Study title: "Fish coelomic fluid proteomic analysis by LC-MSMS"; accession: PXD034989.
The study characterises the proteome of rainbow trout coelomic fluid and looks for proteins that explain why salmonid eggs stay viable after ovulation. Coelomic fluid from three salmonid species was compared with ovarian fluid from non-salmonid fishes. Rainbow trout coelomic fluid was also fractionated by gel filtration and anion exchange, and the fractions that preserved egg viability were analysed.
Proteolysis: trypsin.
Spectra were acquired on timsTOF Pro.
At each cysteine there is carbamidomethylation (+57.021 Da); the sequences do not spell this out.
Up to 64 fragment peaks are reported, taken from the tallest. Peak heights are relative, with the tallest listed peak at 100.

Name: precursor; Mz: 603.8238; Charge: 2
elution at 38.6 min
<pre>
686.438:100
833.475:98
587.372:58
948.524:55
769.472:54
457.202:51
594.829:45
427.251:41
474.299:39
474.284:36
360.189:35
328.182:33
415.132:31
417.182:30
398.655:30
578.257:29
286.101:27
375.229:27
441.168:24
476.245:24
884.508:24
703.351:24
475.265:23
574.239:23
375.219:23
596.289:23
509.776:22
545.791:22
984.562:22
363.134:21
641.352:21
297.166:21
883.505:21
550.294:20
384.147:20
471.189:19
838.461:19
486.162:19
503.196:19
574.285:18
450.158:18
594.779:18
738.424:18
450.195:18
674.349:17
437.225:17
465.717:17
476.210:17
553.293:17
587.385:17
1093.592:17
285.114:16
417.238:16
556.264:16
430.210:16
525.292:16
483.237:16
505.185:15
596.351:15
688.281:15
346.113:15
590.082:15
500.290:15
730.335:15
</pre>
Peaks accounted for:
ion	m/z
y3 +DIK	375.219
y4 +V	474.284
y5 +I	587.372
y6 +V	686.438
y7 +M(ox)	833.475
y7++	417.238
y7-CH4SO	769.472
y9-CH4SO	984.562
b5-CH4SO	457.202
b5-H2O	503.196
b6-CH4SO	556.264
int(IVD)	328.182
int(M(ox)VI)	360.189
int(VIVD)	427.251
int(STNM(ox))	450.158
Call: ASTNM(ox)VIVDIK
Assignment confidence: 50%
Not ruled out: ASTNM(ox)VLVDIK (50%)
The I/L forms fit the peaks equally well.
Neutral mass: 1205.633 Da